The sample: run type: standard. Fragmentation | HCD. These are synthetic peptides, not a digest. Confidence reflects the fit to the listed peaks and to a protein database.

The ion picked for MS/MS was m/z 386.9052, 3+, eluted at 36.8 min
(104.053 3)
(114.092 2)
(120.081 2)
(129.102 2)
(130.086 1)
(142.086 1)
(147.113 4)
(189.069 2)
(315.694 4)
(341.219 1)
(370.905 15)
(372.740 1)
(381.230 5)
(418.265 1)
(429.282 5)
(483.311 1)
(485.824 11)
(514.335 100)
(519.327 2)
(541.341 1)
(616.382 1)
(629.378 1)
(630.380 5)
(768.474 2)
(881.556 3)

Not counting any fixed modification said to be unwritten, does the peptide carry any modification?
Nope.

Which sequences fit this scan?
#1 MGLIRAVSALK (high)

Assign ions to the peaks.
- Imm-M, 104.053
- y1-H2O, 129.102
- y1-NH3, 130.086
- y1, 147.113
- b2, 189.069
- y7++, 372.740
- prec-NH3+++, 381.230
- y4, 418.265
- y8++, 429.282
- y9++, 485.824
- y10++, 514.335

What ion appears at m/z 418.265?
The ion observed at m/z 418.265 is y4. It represents the last 4 residues (SALK), charge 1+.

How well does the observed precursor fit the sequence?
Calculation gives m/z 386.9058, hence an error of -1.4 ppm.

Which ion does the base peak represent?
That peak, m/z 514.335, is y10++: the last 10 residues (GLIRAVSALK), charge 2+.

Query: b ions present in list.
b2.